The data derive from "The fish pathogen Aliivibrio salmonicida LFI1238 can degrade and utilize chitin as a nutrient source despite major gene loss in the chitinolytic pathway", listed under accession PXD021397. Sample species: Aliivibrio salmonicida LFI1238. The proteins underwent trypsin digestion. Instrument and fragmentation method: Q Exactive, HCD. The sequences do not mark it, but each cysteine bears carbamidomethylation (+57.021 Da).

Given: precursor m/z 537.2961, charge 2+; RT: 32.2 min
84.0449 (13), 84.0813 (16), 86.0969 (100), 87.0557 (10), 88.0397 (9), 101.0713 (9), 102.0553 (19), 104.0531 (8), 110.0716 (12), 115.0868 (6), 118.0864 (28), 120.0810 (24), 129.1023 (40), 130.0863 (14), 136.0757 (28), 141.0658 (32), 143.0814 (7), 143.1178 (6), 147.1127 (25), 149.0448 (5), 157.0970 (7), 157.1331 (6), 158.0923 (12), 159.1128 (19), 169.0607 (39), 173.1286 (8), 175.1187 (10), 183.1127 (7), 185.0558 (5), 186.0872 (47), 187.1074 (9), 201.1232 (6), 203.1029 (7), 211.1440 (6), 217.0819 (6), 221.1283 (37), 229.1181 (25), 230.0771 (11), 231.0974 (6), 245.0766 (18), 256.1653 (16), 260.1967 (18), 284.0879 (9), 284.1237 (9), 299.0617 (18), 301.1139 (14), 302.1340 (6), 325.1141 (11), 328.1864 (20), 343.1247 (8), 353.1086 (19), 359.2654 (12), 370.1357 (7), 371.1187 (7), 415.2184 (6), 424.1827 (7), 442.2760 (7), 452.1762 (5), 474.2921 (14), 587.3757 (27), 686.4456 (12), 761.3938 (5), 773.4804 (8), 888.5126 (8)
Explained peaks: Imm-L/I at 86.0969, b(2) at 186.0872, y(1)-18 at 129.1023, b(2)-17 at 169.0607, y(5) at 587.3757, y(1) at 147.1127, VID internal at 328.1864, y(2) at 260.1967, Imm-K-17 at 84.0813, y(4) at 474.2921, y(1)-17 at 130.0863, b(3) at 301.1139, y(3) at 359.2654, a(2) at 158.0923, y(6) at 686.4456, Imm-N at 87.0557, b(3)-17 at 284.0879, Imm-D at 88.0397, DSV-18 internal at 284.1237, y(7) at 773.4804, b(4)-17 at 371.1187, b(4)-18 at 370.1357, DSV internal at 302.1340, DSVI internal at 415.2184
Interpretation: ANDSVIDVLK
Confidence: confident, 99%
Other possibilities: none
Chemical formula: C46H80N12O17 | Precursor error: +1.1 ppm | Matched intensity: 49% | Backbone bonds with an ion: 8 of 9 | From protein: Isoleucine--tRNA ligase (ileS, B6EMY6) | Protein positions: 387-396 | Species: Aliivibrio salmonicida | Neutral mass: 1072.578 Da | Order not shown by the fragments: A1-N2